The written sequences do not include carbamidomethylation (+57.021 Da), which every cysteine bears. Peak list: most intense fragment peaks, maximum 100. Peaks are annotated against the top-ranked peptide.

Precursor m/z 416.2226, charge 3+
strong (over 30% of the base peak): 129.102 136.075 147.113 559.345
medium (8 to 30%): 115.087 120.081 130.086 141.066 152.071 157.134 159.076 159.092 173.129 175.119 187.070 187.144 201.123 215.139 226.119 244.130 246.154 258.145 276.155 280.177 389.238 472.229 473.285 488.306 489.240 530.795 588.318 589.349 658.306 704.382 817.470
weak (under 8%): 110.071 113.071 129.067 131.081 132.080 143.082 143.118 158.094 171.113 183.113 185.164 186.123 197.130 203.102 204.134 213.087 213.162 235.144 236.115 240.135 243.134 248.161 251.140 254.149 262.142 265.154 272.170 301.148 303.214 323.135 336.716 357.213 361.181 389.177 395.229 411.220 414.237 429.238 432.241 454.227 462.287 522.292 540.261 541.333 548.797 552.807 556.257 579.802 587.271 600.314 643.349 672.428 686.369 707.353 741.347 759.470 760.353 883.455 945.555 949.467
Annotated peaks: y1+ 147.113 | y2+ 276.155 | y3+ 389.238 | y4+ 488.306 | y5+ 589.349 | y6+ 704.382 | y7+ 817.470 | y8+ 945.555 | y8++ 473.285 | y9++ 530.795 | y10++ 588.318 | b2+ 187.070 | b6+ 658.306 | y1-H2O+ 129.102 | y1-NH3+ 130.086 | y2-H2O+ 258.145 | y6-H2O+ 686.369 | y9-NH3++ 522.292 | y10-NH3++ 579.802 | b7-H2O+ 741.347 | a2+ 159.076 | internal-DKL 357.213
Top hit: AN[+0.9840]DKLDTVLEK
Probability: 99%
PTMs: deamidation on N2; Formula: C53H91N13O21; Share of listed intensity explained: 44%; Bonds covered: 10 of 10; Protein: Microtubule-associated protein 2 (Map2, P20357); Taxon: Mus musculus

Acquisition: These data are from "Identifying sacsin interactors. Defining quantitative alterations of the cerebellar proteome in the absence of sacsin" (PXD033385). Organisms in this study: Homo sapiens and Mus musculus. Sample conditions: strain: C57BL/6; material: cerebellum; genotype: Sacs knockout; extract: whole tissue lysate (8 M urea); method: Orbitrap Exploris 480. The proteins underwent trypsin digestion. Precursors were fragmented using HCD.